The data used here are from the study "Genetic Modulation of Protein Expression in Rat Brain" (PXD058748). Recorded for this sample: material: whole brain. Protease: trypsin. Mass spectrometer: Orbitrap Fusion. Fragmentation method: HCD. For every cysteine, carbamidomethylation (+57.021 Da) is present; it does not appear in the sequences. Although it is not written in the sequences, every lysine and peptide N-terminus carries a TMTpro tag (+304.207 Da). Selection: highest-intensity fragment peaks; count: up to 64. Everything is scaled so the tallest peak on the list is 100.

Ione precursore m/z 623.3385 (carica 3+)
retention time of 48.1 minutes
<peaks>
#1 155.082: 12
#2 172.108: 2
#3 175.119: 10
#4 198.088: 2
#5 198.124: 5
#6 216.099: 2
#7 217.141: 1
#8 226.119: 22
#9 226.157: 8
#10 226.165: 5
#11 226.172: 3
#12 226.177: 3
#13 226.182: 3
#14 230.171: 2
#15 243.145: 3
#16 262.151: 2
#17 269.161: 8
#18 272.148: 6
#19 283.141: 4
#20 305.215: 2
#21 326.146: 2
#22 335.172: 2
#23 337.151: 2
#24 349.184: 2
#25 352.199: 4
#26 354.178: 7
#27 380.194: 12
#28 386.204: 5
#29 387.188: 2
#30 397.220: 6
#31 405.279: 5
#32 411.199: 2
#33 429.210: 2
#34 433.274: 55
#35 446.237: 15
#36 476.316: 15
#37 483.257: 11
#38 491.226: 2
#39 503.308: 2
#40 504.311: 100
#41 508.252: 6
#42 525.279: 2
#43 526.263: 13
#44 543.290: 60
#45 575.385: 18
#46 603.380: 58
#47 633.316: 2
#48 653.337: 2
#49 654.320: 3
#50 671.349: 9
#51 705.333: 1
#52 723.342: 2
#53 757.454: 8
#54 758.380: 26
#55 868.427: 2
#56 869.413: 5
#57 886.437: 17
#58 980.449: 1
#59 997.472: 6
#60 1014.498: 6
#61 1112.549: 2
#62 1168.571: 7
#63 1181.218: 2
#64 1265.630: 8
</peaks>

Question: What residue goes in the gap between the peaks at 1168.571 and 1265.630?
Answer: The separation is 97.059, consistent with proline (P) at residue mass 97.053.

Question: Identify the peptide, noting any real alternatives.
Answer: QAVPGPQQSQPPSSR
Reliability: 99%
Not ruled out: n/a

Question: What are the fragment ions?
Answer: 155.082 (internal PG); 175.119 (y1); 198.088 (internal QS-H2O); 198.124 (internal PQ-CO); 216.099 (internal QS); 226.119 (internal PQ); 262.151 (y2); 272.148 (y5 2+); 283.141 (internal GPQ); 305.215 (cleaved tag); 349.184 (y3); 354.178 (internal PQQ); 380.194 (internal PGPQ); 405.279 (a1); 411.199 (internal GPQQ); 429.210 (y4-NH3); 433.274 (b1); 446.237 (y4); 476.316 (a2); 504.311 (b2); 508.252 (internal PGPQQ); 525.279 (y5-H2O); 526.263 (y5-NH3); 543.290 (y5); 575.385 (a3); 603.380 (b3); 633.316 (y12 2+); 653.337 (y6-H2O); 654.320 (y6-NH3); 671.349 (y6); 757.454 (b5); 758.380 (y7); 868.427 (y8-H2O); 869.413 (y8-NH3); 886.437 (y8); 997.472 (y9-NH3); 1014.498 (y9); 1168.571 (y11); 1265.630 (y12)

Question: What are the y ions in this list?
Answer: y1, y2, y3, y4, y5, y6, y7, y8, y9, y11 and y12.

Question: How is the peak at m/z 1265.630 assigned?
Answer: Ion: y12. m/z: 1265.630. Corresponds to the last 12 residues (PGPQQSQPPSSR), charge 1+.